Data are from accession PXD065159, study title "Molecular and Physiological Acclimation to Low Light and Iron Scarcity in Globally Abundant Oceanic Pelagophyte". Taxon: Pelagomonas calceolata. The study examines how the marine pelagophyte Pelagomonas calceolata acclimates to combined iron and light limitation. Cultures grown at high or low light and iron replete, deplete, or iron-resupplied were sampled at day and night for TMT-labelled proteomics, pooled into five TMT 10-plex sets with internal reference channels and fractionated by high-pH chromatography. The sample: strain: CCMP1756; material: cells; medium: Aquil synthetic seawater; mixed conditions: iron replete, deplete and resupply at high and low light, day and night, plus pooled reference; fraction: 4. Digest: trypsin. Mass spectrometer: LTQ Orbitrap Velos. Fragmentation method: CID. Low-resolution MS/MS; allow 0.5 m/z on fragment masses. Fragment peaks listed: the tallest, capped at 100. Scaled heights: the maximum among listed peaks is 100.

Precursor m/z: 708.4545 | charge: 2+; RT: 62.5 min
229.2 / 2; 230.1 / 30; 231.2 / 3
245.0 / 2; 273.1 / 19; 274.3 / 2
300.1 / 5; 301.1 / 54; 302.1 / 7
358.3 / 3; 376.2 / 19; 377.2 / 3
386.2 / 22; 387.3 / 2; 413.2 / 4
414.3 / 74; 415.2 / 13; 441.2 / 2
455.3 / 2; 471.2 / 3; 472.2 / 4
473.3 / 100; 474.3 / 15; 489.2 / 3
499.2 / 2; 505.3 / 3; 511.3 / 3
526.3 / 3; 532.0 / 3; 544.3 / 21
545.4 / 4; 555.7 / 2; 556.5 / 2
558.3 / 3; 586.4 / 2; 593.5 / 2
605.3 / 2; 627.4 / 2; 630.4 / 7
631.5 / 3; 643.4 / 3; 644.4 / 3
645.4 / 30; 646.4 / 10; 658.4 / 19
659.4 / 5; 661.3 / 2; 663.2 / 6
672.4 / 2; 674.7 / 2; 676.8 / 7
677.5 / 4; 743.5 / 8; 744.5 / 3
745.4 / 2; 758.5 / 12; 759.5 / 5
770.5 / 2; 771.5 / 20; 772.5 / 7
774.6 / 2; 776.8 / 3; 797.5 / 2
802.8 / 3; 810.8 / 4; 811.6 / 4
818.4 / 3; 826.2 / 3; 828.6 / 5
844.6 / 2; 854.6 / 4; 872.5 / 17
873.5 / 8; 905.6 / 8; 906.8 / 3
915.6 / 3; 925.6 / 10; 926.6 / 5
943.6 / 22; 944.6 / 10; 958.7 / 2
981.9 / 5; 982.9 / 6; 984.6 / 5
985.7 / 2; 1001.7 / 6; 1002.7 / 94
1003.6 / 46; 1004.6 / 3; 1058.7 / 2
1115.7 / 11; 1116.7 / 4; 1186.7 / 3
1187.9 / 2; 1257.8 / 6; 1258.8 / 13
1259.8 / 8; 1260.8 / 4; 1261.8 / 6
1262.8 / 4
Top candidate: [+229.1629]-ALPFLTAPK[+229.1629] 0.99
Share of listed intensity explained: 76% | Neutral mass: 1414.894 Da
Peak assignments:
y1: 376.2
y2: 473.3
y3: 544.3
y4: 645.4
y5: 758.5
y6: 905.6
y7: 1002.7
y8: 1115.7
y8^2: 558.3
b1: 301.1
b2: 414.3
b3: 511.3
b4: 658.4
b5: 771.5
b6: 872.5
b7: 943.6
y1-H2O: 358.3
y2-H2O: 455.3
y3-H2O: 526.3
y7-H2O: 984.6
b6-H2O: 854.6
b7-H2O: 925.6
a1: 273.1
a2: 386.2
a4: 630.4
a5: 743.5
a6: 844.6
a7: 915.6
y1 iso1: 377.2
b2 iso1: 415.2
y2 iso1: 474.3
y3 iso1: 545.4
y4 iso1: 646.4
b4 iso1: 659.4
y5 iso1: 759.5
b5 iso1: 772.5
b6 iso1: 873.5
y6 iso1: 906.8
b7-H2O iso1: 926.6
b7 iso1: 944.6
y7 iso1: 1003.6
y8 iso1: 1116.7